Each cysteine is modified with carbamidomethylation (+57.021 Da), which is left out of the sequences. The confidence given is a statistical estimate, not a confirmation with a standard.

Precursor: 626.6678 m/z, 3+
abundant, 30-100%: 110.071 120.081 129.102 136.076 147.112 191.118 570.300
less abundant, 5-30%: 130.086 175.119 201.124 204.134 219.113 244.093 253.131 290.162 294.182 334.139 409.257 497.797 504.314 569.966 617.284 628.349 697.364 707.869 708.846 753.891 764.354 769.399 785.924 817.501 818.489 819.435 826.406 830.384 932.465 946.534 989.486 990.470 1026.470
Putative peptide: GLHGVTFGYEGQKPLFK 0.99
Modifications: none
Formula: C89H132N22O23
Monoisotopic mass: 1876.9836 Da
Precursor mass error: -1.1 ppm
Bond coverage: 10 of 16
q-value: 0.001
Observed mass: 1876.982 Da
Stretches of unproven order: G1-L2, G4-V5, T6-G8, G11-K13
Peaks accounted for: imm H = 110.071; imm F = 120.081; y1-H2O = 129.102; y1-NH3 = 130.086; imm Y = 136.076; y1 = 147.112; int(VT) = 201.124; y3 2+ = 204.134; b3-H2O = 290.162; y2 = 294.182; y7 2+ = 409.257; y4 = 504.314; y15 3+ = 569.966; y15 3+ M+1 = 570.300; y12 2+ = 707.869; b8 = 769.399; y14 2+ = 785.924; y7 = 817.501; b9 = 932.465; y8 = 946.534

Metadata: The sample was sourced from Mus musculus. Sample conditions: material: primary myoblasts; genotype: floxed control (Tnf flox); time: 2 days differentiation; extract: nuclear protein fraction. Proteins were proteolysed with trypsin. Acquisition details: instrument Orbitrap Exploris 480, fragmentation HCD.